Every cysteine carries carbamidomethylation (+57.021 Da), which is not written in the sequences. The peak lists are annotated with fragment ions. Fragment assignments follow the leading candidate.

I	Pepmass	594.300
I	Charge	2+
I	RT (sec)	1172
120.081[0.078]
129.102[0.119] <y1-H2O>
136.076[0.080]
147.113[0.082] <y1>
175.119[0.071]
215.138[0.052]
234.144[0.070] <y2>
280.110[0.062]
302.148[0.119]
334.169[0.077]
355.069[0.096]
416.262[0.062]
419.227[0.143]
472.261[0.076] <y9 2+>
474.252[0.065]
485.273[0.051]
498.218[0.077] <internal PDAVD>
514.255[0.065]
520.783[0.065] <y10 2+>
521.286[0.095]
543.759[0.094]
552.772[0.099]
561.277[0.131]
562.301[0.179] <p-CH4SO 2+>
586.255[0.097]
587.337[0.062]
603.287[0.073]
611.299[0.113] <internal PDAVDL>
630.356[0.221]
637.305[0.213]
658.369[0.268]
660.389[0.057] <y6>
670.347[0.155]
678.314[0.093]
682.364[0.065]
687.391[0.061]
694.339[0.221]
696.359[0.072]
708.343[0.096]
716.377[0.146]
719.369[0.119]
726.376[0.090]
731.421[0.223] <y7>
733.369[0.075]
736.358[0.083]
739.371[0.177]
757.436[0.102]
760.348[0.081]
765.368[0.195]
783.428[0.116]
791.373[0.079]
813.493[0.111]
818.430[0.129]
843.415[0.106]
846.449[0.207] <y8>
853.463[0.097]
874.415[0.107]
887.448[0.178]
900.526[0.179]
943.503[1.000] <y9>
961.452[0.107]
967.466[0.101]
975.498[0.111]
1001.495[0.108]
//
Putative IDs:
1. M[Oxidation]PPDAVDLVSK (99%)
Molecular formula: C51H86N12O18S
Matched intensity: 28%
Backbone bonds with an ion: 7 of 10
Protein: Protein kinase domain-containing protein (PPAR00522_LOCUS14742, A0A7S0YNX6)

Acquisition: Species of origin: Polytomella sp. SAG 198.80. Sample details: strain: SAG 198.80; material: cells; medium: HAP medium with acetate (1 gC/L); time: exponential growth phase. Digest: trypsin. Tandem mass spectra were obtained on Q Exactive HF.